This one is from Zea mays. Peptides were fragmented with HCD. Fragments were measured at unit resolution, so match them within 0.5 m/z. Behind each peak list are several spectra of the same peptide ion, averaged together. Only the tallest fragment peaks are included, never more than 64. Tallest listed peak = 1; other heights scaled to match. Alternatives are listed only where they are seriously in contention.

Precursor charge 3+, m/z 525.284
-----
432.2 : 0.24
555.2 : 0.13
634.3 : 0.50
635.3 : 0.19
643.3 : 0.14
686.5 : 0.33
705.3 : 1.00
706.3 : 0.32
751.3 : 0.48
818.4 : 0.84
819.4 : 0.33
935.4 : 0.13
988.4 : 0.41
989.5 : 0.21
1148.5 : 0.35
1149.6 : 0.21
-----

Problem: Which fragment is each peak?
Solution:
  432.2 y3
  634.3 y5
  635.3 y5 iso1
  643.3 b6
  705.3 y6
  706.3 y6 iso1
  818.4 y7
  819.4 y7 iso1
  988.4 y9
  989.5 y9 iso1
  1148.5 y10
  1149.6 y10 iso1

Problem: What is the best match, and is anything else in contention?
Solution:
* LAQIC[Carbamidomethyl]GIIASDEKR [99%]